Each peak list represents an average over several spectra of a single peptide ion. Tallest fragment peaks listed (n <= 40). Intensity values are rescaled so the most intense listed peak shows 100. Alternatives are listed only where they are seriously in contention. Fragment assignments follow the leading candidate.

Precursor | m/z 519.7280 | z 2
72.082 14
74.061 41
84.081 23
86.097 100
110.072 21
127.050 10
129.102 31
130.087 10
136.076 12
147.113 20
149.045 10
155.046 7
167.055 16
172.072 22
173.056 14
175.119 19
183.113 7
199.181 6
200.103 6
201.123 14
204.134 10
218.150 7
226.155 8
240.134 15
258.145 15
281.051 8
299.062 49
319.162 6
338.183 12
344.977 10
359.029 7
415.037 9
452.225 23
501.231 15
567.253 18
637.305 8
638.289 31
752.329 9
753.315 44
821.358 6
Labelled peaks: 175.119 (y1) | 338.183 (y2) | 452.225 (y3) | 567.253 (y4) | 638.289 (y5) | 753.315 (y6) | 173.056 (b2) | 155.046 (b2-H2O) | 258.145 (a3) | 86.097 (immonium L/I) | 136.076 (immonium Y)
What it could be:
#1 GN(deam)LDAN(deam)NYR [good]
Modifications: deamidation on N2 and deamidation on N6; Share of listed intensity explained: 41%; Bond coverage: 7 of 8; Organism: Escherichia coli; Order not fixed by the main ion series: G1-N2

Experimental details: The sample material stems from Escherichia coli. Fragmentation by HCD.